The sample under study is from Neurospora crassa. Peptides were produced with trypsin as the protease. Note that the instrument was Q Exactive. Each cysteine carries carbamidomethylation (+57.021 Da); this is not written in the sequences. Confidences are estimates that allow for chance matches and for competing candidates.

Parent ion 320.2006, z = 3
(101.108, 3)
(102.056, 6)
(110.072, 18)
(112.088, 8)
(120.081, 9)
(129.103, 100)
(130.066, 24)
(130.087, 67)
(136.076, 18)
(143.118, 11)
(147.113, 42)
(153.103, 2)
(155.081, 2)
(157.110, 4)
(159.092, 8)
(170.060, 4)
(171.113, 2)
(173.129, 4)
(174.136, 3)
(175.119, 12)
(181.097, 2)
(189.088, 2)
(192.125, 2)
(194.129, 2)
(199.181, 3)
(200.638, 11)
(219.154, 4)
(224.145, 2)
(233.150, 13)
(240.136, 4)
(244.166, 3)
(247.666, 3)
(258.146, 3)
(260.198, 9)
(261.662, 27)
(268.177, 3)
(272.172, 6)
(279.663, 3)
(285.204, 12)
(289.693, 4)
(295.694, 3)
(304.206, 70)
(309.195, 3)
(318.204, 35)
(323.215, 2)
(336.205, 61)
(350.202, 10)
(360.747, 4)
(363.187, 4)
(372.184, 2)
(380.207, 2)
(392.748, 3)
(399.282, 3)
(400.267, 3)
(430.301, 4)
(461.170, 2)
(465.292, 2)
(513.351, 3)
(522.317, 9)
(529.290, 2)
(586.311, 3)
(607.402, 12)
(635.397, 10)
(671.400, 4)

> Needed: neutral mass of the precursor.
Neutral mass = 3 × (m/z − 1.00728) = 957.580 Da.

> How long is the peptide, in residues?
The peptide is 8 residues long.

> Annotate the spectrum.
mz,ion
101.108,imm(K)
112.088,imm(R-NH3)
129.103,y1-H2O
130.087,y1-NH3
147.113,y1
260.198,y2
268.177,b2-NH3
285.204,b2
350.202,b6++
430.301,y4
465.292,b4-CH4SO
522.317,b5-CH4SO
529.290,b4
586.311,b5
635.397,b6-CH4SO

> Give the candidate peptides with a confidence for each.
* RKPM[Oxidation]GLIK, 98%

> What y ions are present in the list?
y1, y2 and y4.

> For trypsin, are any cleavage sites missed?
The count is 1, after R1.